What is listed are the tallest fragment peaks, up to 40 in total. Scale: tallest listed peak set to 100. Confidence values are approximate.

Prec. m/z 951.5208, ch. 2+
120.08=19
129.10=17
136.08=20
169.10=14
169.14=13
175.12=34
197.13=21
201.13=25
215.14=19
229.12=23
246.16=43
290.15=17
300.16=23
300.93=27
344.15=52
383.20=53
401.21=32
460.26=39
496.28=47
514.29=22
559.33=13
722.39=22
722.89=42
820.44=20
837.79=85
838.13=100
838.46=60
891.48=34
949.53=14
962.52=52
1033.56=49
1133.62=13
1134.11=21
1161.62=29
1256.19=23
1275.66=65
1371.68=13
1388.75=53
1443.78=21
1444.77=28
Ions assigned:
- y12, 1275.66
- y13, 1388.75
- b4-18, 383.20
- y9, 962.52
- y10, 1033.56
- b5-18, 496.28
- y4, 460.26
- y8, 891.48
- y1, 175.12
- b4, 401.21
- y11, 1161.62
- int(ID-28), 201.13
- b3, 300.16
- int(ID), 229.12
- b5, 514.29
- int(IT-18), 197.13
- y7, 820.44
- imm(F), 120.08
- int(IT), 215.14
- y2, 290.15
- y5, 559.33
Sequence: GEITIINQAAANFVGIDR
P(correct): 99%
PTMs: none | Molecular formula: C83H136N24O27 | Calculated monoisotopic mass: 1901.0007 Da | Error: +13.9 ppm | Share of listed intensity explained: 52% | Measured neutral mass: 1901.027 Da | Residues whose order the peaks leave open: G1-I3, N12-F13, G15-I16

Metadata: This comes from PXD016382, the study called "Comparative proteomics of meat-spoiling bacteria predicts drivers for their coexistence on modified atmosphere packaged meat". Recorded for this sample: material: bacterial cells; medium: meat simulation medium; time: exponential growth phase. Proteolysis was carried out with trypsin. The mass spectrometer used was Q Exactive HF-X, with HCD as the fragmentation method.